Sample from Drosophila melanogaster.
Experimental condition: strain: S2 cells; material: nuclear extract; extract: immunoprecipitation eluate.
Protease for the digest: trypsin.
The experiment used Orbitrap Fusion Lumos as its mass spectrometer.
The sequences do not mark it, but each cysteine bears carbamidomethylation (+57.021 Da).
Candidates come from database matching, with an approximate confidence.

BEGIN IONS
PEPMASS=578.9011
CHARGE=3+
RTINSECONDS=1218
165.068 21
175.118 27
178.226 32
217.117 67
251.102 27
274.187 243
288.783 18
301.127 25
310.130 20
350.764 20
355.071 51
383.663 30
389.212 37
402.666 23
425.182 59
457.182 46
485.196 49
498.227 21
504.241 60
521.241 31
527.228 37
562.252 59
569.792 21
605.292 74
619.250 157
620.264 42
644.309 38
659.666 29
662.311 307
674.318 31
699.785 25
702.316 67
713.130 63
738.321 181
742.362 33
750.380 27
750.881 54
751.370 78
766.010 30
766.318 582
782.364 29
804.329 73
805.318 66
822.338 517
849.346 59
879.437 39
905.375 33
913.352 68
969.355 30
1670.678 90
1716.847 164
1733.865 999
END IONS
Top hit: M(ox)REEGFM(ox)CGTDDVR
Estimated probability: 0.99
Precursor mass error: +0.4 ppm
Matched intensity: 54%
Backbone bonds with an ion: 9 of 13
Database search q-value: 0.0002
Measured neutral mass: 1733.681 Da
Labelled peaks: y1 at 175.118, y2 at 274.187, b5-H2O^2+ at 301.127, b5^2+ at 310.130, b6^2+ at 383.663, y3 at 389.212, y7-H2O^2+ at 402.666, b7^2+ at 457.182, y8^2+ at 485.196, b4-CH4SO at 498.227, y4 at 504.241, y5 at 605.292, b5 at 619.250, y6 at 662.311, b6-CH4SO at 702.316, a6 at 738.321, b6 at 766.318, y7-H2O at 804.329, y7-NH3 at 805.318, y7 at 822.338, y8-CH4SO at 905.375, b7 at 913.352